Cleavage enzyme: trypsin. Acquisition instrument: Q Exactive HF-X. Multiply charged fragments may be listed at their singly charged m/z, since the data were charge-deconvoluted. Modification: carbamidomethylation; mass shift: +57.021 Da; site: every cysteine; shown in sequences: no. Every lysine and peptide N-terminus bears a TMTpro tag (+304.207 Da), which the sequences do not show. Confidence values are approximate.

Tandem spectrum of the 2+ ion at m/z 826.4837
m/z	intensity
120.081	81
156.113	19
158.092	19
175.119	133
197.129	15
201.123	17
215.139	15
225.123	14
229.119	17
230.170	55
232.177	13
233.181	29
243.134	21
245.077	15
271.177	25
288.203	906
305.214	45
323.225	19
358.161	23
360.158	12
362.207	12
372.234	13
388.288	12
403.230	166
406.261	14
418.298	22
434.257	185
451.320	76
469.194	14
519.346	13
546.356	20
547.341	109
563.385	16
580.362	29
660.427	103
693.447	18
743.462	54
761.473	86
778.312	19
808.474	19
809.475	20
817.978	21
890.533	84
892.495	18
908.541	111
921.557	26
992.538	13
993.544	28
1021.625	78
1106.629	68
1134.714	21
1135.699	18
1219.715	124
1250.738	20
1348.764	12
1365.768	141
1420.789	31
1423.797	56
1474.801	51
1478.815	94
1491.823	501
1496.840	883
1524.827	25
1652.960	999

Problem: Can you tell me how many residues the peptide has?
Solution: A total of 11 residues.

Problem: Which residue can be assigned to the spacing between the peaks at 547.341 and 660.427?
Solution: Spacing 113.086 -> leucine or isoleucine (L/I), residue mass 113.084.

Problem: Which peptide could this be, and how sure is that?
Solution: EILTFILDDIR
Certainty: secure
Lower-ranked matches: none close

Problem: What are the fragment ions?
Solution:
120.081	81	imm F
156.113	19	?
158.092	19	y1-NH3
175.119	133	y1
197.129	15	?
201.123	17	?
215.139	15	?
225.123	14	?
229.119	17	?
230.170	55	?
232.177	13	?
233.181	29	?
243.134	21	?
245.077	15	?
271.177	25	y2-NH3
288.203	906	y2
305.214	45	whole tag
323.225	19	?
358.161	23	?
360.158	12	?
362.207	12	LTF internal
372.234	13	?
388.288	12	?
403.230	166	y3
406.261	14	a1
418.298	22	?
434.257	185	b1
451.320	76	?
469.194	14	?
519.346	13	a2
546.356	20	?
547.341	109	b2
563.385	16	?
580.362	29	?
660.427	103	b3
693.447	18	?
743.462	54	b4-H2O
761.473	86	b4
778.312	19	?
808.474	19	?
809.475	20	?
817.978	21	?
890.533	84	b5-H2O
892.495	18	?
908.541	111	b5
921.557	26	?
992.538	13	y8
993.544	28	?
1021.625	78	b6
1106.629	68	?
1134.714	21	b7
1135.699	18	?
1219.715	124	?
1250.738	20	?
1348.764	12	?
1365.768	141	?
1420.789	31	?
1423.797	56	?
1474.801	51	?
1478.815	94	?
1491.823	501	?
1496.840	883	?
1524.827	25	?
1652.960	999	?

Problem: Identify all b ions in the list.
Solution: b1, b2, b3, b4, b5, b6 and b7.